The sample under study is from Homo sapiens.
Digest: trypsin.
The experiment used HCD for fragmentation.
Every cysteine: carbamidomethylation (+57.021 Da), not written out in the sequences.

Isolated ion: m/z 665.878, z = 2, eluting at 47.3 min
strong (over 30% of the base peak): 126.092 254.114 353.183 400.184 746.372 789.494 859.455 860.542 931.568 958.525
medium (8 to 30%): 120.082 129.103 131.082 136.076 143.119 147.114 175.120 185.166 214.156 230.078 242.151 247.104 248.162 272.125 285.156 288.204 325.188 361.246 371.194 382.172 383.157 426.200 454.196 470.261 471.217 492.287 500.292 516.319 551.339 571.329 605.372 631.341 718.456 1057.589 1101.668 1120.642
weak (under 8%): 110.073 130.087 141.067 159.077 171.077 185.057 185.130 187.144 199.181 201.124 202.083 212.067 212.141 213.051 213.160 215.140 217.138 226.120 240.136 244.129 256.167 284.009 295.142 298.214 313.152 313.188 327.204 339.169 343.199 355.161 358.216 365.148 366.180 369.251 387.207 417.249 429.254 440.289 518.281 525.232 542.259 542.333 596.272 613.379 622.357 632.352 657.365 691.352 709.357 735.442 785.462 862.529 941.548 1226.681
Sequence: DNK(ac)AAALLMLTK [99%]
Theoretical neutral mass: 1329.7326 Da | Share of listed intensity explained: 49% | Bonds covered: 10 of 11 | Protein's organism: Homo sapiens | Neutral mass: 1329.741 Da | Order not fixed by the main ion series: D1-N2
Fragment annotation: b3 = 400.18 | y9 = 931.57 | imm K(ac)-NH3 = 126.09 | y7 = 789.49 | y6 = 718.46 | y4 = 492.29 | y5 = 605.37 | y3 = 361.25 | y2 = 248.16 | y10 = 1101.67 | b3-NH3 = 383.16 | b2 = 230.08 | b4-NH3 = 454.20 | y1-H2O = 129.10 | b3-H2O = 382.17 | y1 = 147.11 | b4 = 471.22 | imm K(ac) = 143.12 | y10^2+ = 551.34 | int(K(ac)A-CO) = 214.16 | int(K(ac)A) = 242.15 | int(NK(ac)) = 285.16 | int(K(ac)AA) = 313.19 | int(AALL) = 369.25 | y1-NH3 = 130.09 | b2-NH3 = 213.05 | int(LT) = 215.14 | b2-H2O = 212.07 | int(LLM) = 358.22 | b6-NH3 = 596.27 | b5-NH3 = 525.23 | b5 = 542.26 | int(AAAL) = 327.20 | int(ALLM) = 429.25 | b7-NH3 = 709.36 | int(ALL) = 298.21 | y10-H2O^2+ = 542.33 | int(AAL) = 256.17 | a2 = 202.08 | precursor-NH3^2+ = 657.37 | int(AL) = 185.13 | int(LT-CO) = 187.14